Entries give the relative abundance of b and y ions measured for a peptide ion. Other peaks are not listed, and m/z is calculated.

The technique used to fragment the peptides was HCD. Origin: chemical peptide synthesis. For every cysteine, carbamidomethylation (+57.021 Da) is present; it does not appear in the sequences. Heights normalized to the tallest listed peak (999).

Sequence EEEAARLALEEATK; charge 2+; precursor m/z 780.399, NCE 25
147.113 999 <y1>
248.160 515 <y2>
259.092 151 <b2>
319.198 394 <y3>
448.240 333 <y4>
556.783 121 <b10²⁺>
577.283 182 <y5>
586.835 182 <y11²⁺>
621.304 212 <b11²⁺>
651.357 515 <y12²⁺>
656.823 91 <b12²⁺>
686.310 121 <b6>
690.367 91 <y6>
707.346 151 <b13²⁺>
715.878 394 <y13²⁺>
870.432 182 <b8>
983.516 242 <b9>
1112.558 424 <b10>
1241.601 394 <b11>
1312.638 424 <b12>
1413.686 363 <b13>

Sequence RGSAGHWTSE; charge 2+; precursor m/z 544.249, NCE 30
148.060 60 <y1>
235.092 140 <y2>
283.643 270 <b6²⁺>
336.140 100 <y3>
372.199 20 <b4>
376.683 599 <b7²⁺>
427.207 809 <b8²⁺>
429.220 90 <b5>
470.723 260 <b9²⁺>
522.219 80 <y4>
566.279 999 <b6>
659.278 20 <y5>
752.359 190 <b7>
853.406 50 <b8>
940.438 20 <b9>

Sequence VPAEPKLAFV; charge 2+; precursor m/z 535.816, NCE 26
118.086 60 <y1>
197.128 90 <b2>
265.155 90 <y2>
268.166 30 <b3>
397.208 90 <b4>
477.276 90 <b9²⁺>
486.282 999 <y9²⁺>
674.424 210 <y6>
735.440 20 <b7>
803.466 60 <y7>
806.477 60 <b8>
874.503 160 <y8>
953.545 50 <b9>
971.556 70 <y9>

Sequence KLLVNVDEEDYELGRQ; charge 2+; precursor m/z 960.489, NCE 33
147.076 192 <y1>
242.186 370 <b2>
303.178 68 <y2>
355.270 671 <b3>
360.199 411 <y3>
454.339 712 <b4>
456.263 82 <b8²⁺>
473.283 534 <y4>
568.382 178 <b5>
602.326 219 <y5>
667.450 233 <b6>
765.389 999 <y6>
782.477 151 <b7>
880.416 287 <y7>
887.455 82 <b15²⁺>
896.442 96 <y15²⁺>
911.520 41 <b8>
1009.458 301 <y8>
1040.562 27 <b9>
1138.501 520 <y9>
1155.589 82 <b10>
1253.528 889 <y10>
1352.596 370 <y11>
1447.695 27 <b12>
1466.639 534 <y12>
1565.708 123 <y13>
1678.792 14 <y14>

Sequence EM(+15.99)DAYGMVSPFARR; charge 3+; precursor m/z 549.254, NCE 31
175.119 60 <y1>
277.085 20 <b2>
323.693 40 <y5²⁺>
367.209 80 <y6²⁺>
392.112 10 <b3>
416.743 80 <y7²⁺>
482.263 90 <y8²⁺>
510.774 999 <y9²⁺>
549.326 420 <y4>
592.306 849 <y10²⁺>
627.824 340 <y11²⁺>
646.378 30 <y5>
685.338 789 <y12²⁺>
733.410 20 <y6>
758.855 20 <y13²⁺>

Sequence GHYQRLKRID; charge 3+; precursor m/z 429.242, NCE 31
195.088 270 <b2>
321.659 20 <b5²⁺>
358.151 20 <b3>
400.759 20 <y6²⁺>
403.230 10 <y3>
464.788 120 <y7²⁺>
531.325 10 <y4>
546.320 999 <y8²⁺>
614.849 20 <y9²⁺>
644.409 20 <y5>

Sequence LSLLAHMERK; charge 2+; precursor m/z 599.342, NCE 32
147.113 170 <y1>
201.123 300 <b2>
303.214 130 <y2>
314.207 320 <b3>
350.682 150 <y5²⁺>
386.200 190 <y6²⁺>
427.292 90 <b4>
432.257 110 <y3>
442.742 320 <y7²⁺>
498.329 30 <b5>
499.284 370 <y8²⁺>
526.289 110 <b9²⁺>
542.800 490 <y9²⁺>
563.297 310 <y4>
635.388 60 <b6>
700.356 829 <y5>
766.428 30 <b7>
771.393 999 <y6>
884.477 410 <y7>
895.471 50 <b8>
997.561 140 <y8>
1051.572 30 <b9>
1084.593 100 <y9>

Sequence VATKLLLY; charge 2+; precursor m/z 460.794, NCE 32
171.113 410 <b2>
182.081 999 <y1>
272.160 40 <b3>
295.165 220 <y2>
313.715 10 <b6²⁺>
325.218 100 <y5²⁺>
400.255 80 <b4>
408.249 20 <y3>
513.340 260 <b5>
521.333 30 <y4>
626.424 500 <b6>
649.428 70 <y5>
739.508 130 <b7>
750.476 240 <y6>
821.513 170 <y7>

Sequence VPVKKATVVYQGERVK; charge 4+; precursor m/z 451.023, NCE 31
147.113 340 <y1>
197.128 190 <b2>
201.645 40 <y3²⁺>
246.181 30 <y2>
294.677 30 <y5²⁺>
296.197 30 <b3>
312.216 40 <b6²⁺>
358.706 100 <y6²⁺>
402.282 80 <y3>
412.274 40 <b8²⁺>
424.292 100 <b4>
440.238 390 <y7²⁺>
459.933 30 <y12³⁺>
461.808 50 <b9²⁺>
489.772 310 <y8²⁺>
519.303 150 <b14³⁺>
531.325 90 <y4>
539.306 210 <y9²⁺>
543.340 30 <b10²⁺>
552.387 20 <b5>
588.346 999 <y5>
589.830 290 <y10²⁺>
625.349 340 <y11²⁺>
689.396 400 <y12²⁺>
716.405 480 <y6>
879.468 410 <y7>
978.537 110 <y8>

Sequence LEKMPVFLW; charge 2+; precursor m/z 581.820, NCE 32
205.097 999 <y1>
243.134 96 <b2>
318.181 438 <y2>
371.229 82 <b3>
423.233 55 <b7²⁺>
502.269 260 <b4>
661.371 96 <y5>
698.391 192 <b6>
845.459 493 <b7>
920.506 164 <y7>
958.543 233 <b8>
1049.549 55 <y8>